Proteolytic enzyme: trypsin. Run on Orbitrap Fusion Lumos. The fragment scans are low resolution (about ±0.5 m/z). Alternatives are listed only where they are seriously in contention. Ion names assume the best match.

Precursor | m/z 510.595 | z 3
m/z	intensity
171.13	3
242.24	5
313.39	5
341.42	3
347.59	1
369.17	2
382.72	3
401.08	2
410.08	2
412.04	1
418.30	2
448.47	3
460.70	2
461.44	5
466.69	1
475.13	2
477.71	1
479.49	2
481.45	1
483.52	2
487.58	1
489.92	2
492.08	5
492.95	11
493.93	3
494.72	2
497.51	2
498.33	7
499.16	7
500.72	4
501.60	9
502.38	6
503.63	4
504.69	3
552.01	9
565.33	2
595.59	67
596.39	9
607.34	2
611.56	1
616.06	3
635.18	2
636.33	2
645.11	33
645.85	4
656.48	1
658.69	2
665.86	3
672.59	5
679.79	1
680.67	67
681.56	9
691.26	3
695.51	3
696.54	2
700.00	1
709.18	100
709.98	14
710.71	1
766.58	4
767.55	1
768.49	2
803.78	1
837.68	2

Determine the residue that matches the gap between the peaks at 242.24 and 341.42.
That is a gap of 99.18, so it matches valine (V) (residue mass 99.07).

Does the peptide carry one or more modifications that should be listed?
No modification to report.

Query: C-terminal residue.
Lysine, K.

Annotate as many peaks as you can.
171.13: b2
242.24: b3
341.42: b4
382.72: b9++
552.01: y11++
595.59: y12++
645.11: y13++
680.67: y14++
695.51: y6
709.18: y15++
766.58: y7
767.55: y7 isotope

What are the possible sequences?
IGAVSAGHAAGQEAYK, 0.99

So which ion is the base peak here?
The ion y15++ gives the peak at m/z 709.18; it corresponds to the last 15 residues (GAVSAGHAAGQEAYK), charge 2+.

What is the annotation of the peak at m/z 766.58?
The ion y7 gives the peak at m/z 766.58; it corresponds to the last 7 residues (AGQEAYK), charge 1+.

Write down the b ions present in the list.
b2, b3, b4 and b9.

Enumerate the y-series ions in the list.
y6, y7, y11, y12, y13, y14 and y15.